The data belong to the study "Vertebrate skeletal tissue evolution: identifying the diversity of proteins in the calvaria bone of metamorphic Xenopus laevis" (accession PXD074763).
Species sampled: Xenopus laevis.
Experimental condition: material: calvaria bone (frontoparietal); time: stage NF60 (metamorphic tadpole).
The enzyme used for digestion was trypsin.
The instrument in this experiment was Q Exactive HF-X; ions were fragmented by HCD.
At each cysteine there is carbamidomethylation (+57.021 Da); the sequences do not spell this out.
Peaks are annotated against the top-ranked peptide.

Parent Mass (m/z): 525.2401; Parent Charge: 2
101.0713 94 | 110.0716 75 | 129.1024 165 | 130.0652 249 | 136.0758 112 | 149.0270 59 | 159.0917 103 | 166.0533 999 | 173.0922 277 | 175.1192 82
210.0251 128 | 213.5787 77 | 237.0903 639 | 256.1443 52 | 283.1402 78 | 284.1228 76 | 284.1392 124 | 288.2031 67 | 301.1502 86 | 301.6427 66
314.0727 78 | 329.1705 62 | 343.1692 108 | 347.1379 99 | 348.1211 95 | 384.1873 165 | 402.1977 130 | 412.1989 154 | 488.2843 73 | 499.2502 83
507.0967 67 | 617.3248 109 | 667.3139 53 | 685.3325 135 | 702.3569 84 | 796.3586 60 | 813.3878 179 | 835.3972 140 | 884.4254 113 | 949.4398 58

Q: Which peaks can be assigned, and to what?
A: 101.0713 imm(Q); 159.0917 imm(W); 166.0533 y1; 173.0922 y2-CH4SO; 237.0903 y2; 256.1443 internal PW-CO; 283.1402 b3-H2O; 284.1228 b3-NH3; 284.1392 internal PW; 301.1502 b3; 343.1692 b6²⁺; 347.1379 y3-H2O; 348.1211 y3-NH3; 384.1873 b4-H2O; 402.1977 b4; 412.1989 internal PWQ; 499.2502 b5; 667.3139 b6-H2O; 685.3325 b6; 796.3586 b7-NH3; 813.3878 b7; 884.4254 b8

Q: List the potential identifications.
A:
#1 KGDTPWQAM[+15.9949] (confidence 99%)

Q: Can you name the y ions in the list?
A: y1 and y2.

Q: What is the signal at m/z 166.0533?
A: The peak at m/z 166.0533 is assigned to y1, which represents the last residue (M), charge 1+.